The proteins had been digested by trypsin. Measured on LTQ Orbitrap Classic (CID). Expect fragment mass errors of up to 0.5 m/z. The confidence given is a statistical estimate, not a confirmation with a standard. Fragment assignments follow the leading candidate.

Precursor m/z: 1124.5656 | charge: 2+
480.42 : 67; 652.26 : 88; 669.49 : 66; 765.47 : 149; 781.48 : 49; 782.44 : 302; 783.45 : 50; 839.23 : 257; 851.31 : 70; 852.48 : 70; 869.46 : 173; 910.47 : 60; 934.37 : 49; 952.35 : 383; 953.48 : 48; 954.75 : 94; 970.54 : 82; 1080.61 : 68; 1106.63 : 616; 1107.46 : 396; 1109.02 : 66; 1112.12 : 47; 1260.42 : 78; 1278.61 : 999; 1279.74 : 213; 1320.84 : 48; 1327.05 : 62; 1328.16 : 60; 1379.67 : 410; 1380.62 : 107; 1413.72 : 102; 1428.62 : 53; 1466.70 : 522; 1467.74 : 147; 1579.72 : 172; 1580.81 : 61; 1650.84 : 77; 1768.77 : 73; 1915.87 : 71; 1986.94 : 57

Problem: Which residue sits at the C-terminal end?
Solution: Lysine, i.e. K.

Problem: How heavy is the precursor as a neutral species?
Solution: It is 2247.117 Da, since (m/z − 1.00728) × 2 gives that value.

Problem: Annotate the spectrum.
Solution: [(480.42, "y4"), (910.47, "y7 +EDW"), (1080.61, "y9 +GL"), (1278.61, "y11 +PT"), (1379.67, "y12 +T"), (1466.70, "y13 +S"), (1579.72, "y14 +I"), (1650.84, "y15 +A"), (954.75, "y17^2 +WA"), (669.49, "b6"), (782.44, "b7 +I"), (869.46, "b8 +S"), (970.54, "b9 +T"), (1768.77, "b16"), (1915.87, "b17 +F"), (1986.94, "b18 +A"), (652.26, "b6-17"), (765.47, "b7-17"), (852.48, "b8-17"), (1320.84, "b13-18"), (783.45, "b7+i"), (1279.74, "y11+i"), (1380.62, "y12+i"), (1580.81, "y14+i")]

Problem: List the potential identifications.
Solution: NILWAAISTPTGLEDWFADK
Conf.: 0.99
Other possibilities: none close

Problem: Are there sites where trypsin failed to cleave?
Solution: There are none.

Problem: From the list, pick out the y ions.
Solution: y4, y7, y9, y11, y12, y13, y14, y15 and y17.